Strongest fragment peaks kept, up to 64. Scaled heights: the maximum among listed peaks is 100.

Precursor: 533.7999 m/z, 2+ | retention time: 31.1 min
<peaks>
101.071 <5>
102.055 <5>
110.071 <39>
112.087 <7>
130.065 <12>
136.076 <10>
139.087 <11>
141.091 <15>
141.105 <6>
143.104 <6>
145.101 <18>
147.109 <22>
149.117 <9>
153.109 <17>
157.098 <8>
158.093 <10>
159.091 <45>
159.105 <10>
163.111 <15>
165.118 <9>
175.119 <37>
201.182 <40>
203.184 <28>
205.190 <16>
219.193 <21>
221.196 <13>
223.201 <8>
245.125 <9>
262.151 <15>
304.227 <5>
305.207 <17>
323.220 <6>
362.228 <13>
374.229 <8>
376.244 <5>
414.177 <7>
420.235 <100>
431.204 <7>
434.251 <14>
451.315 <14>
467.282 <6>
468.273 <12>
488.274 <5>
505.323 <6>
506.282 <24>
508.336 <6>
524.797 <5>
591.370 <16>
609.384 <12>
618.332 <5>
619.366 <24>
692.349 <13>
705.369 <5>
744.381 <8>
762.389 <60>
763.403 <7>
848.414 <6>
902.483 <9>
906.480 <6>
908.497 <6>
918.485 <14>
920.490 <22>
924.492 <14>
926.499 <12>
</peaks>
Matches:
1. (+304.21)-GSGLWSR (high)
Formula: C40[13C]7H75N14[15N]O13
Theoretical neutral mass: 1065.5874 Da
Precursor mass error: -2.0 ppm
Backbone bonds with an ion: 6 of 6
Protein: Macrophage mannose receptor 1 (MRC1, A0A452FV13)
Position in protein: 132-138
Taxon: Capra hircus
Precursor neutral mass: 1065.585 Da
Assignments: 175.119 [y1]; 262.151 [y2]; 618.332 [y5]; 705.369 [y6]; 362.228 [b1]; 506.282 [b3]; 619.366 [b4]; 158.093 [y1-NH3]; 245.125 [y2-NH3]; 431.204 [y3-NH3]; 488.274 [b3-H2O]; 591.370 [a4]; 524.797 [precursor-H2O^2]; 112.087 [imm(R-NH3)]; 159.091 [imm(W)]

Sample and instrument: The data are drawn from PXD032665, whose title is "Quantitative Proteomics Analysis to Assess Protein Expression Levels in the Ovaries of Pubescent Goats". The sample is from Capra hircus. Digestion of the proteins employed trypsin. What were the spectra measured on? Q Exactive HF.